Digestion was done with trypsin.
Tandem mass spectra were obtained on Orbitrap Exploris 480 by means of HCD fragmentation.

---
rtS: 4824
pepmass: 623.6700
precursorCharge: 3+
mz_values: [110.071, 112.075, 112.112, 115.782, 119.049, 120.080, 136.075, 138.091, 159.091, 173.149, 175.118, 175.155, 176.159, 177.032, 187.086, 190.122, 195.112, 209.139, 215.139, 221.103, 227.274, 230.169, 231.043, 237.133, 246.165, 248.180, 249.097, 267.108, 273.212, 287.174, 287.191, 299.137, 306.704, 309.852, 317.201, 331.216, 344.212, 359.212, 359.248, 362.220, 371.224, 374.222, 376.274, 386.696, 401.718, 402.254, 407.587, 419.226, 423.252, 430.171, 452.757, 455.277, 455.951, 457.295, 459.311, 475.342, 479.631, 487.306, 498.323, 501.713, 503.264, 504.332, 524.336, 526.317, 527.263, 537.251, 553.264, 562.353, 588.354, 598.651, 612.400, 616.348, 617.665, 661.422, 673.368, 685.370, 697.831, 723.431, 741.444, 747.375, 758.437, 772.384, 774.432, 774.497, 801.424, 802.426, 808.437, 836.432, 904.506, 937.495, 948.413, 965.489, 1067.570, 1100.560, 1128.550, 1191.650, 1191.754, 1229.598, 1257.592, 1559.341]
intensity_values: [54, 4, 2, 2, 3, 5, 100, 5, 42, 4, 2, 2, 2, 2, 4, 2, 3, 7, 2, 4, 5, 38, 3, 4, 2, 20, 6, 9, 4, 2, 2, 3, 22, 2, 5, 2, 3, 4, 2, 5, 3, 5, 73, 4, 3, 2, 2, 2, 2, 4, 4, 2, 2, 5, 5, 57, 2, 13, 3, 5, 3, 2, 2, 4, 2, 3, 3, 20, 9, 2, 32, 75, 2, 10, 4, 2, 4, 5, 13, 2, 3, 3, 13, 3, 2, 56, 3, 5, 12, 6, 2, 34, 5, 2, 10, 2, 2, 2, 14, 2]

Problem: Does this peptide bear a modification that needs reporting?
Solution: Yes, this peptide has a TMT 6/10/11-plex tag on the N-terminus and a TMT 6/10/11-plex tag on K11.

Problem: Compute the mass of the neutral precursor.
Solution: Computed: 1867.988 Da. Method: (m/z − 1.00728) × 3.

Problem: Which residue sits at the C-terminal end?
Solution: Lysine, symbol K.

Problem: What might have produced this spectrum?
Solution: (tmt)-GSLEWYYEHVK(tmt), probability 0.99

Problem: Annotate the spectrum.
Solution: 376.274 -> y1; 475.342 -> y2; 612.400 -> y3; 306.704 -> y3^2+; 741.444 -> y4; 371.224 -> y4^2+; 904.506 -> y5; 452.757 -> y5^2+; 1067.570 -> y6; 287.191 -> b1; 374.222 -> b2; 487.306 -> b3; 616.348 -> b4; 802.426 -> b5; 965.489 -> b6; 1128.550 -> b7; 1257.592 -> b8; 697.831 -> b9^2+; 359.248 -> y1-NH3; 723.431 -> y4-H2O; 362.220 -> y4-H2O^2+; 459.311 -> a3; 588.354 -> a4; 774.432 -> a5; 937.495 -> a6; 1100.560 -> a7; 1229.598 -> a8; 617.665 -> p-H2O^3+; 209.139 -> HV-CO internal; 237.133 -> HV internal; 249.097 -> EH-H2O internal; 267.108 -> EH internal; 430.171 -> YEH internal; 110.071 -> Imm-H; 136.075 -> Imm-Y; 159.091 -> Imm-W; 230.169 -> cleaved tag

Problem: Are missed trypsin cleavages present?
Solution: No, none.

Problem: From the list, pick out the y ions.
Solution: y1, y2, y3, y4, y5 and y6.

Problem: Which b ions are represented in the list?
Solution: b1, b2, b3, b4, b5, b6, b7, b8 and b9.

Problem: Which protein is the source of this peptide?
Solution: Melanophilin (MLPH, Q9BV36), residues 116 to 126.